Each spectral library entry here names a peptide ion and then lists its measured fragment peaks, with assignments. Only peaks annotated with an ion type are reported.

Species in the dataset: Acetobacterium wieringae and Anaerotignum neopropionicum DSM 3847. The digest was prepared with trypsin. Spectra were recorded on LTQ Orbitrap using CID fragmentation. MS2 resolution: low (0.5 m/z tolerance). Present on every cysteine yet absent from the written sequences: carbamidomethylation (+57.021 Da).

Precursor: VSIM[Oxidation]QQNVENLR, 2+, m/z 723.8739
288.3 ... 9 y2, 402.3 ... 36 y3, 447.2 ... 9 b4
531.3 ... 100 y4, 574.3 ... 47 y9++, 575.3 ... 12 b5
630.9 ... 83 y10++, 674.4 ... 9 y11++, 685.4 ... 14 b6-H2O
703.4 ... 13 b6, 715.1 ... 59 precursor-H2O++, 744.4 ... 67 y6
817.3 ... 11 b7, 855.5 ... 11 y7-NH3, 872.5 ... 49 y7
916.5 ... 22 b8, 1000.8 ... 50 y8, 1045.5 ... 14 b9
1147.5 ... 36 y9, 1159.5 ... 7 b10, 1255.5 ... 9 b11-NH3
1272.5 ... 24 b11
Confidence: 99%